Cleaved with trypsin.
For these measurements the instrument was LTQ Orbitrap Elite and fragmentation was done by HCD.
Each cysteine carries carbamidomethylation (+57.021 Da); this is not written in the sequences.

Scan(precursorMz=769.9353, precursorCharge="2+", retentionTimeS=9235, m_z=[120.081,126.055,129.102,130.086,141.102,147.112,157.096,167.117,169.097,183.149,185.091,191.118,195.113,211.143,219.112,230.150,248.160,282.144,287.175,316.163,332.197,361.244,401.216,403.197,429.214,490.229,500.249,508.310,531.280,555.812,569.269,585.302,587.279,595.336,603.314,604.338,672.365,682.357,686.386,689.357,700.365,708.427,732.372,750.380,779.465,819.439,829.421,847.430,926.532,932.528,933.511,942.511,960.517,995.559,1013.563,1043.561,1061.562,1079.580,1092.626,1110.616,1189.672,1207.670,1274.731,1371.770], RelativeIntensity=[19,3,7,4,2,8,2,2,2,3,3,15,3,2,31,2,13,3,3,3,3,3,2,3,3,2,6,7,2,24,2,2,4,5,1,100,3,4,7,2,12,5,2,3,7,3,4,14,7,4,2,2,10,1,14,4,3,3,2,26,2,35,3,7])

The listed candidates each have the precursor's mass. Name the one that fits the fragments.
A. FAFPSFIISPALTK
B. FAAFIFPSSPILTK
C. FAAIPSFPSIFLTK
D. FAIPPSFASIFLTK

D: FAIPPSFASIFLTK.

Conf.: 99%
Assigned peaks: y1 at 147.112, y2 at 248.160, y3 at 361.244, y4 at 508.310, y6 at 708.427, y7 at 779.465, y8 at 926.532, y9 at 1013.563, y10 at 1110.616, y10++ at 555.812, y11 at 1207.670, y11++ at 604.338, b2 at 219.112, b3 at 332.197, y1-H2O at 129.102, y1-NH3 at 130.086, y2-H2O at 230.150, y9-H2O at 995.559, y11-H2O++ at 595.336, a2 at 191.118, int PS-CO at 157.096, int PP-CO at 167.117, int IP-CO at 183.149, int PS at 185.091, int PP at 195.113, int IP at 211.143, int PPS at 282.144, int PSFA at 403.197, int PPSF at 429.214, int PSFAS at 490.229, int PPSFA at 500.249, int PPSFAS at 587.279, int PSFASI at 603.314, F immonium at 120.081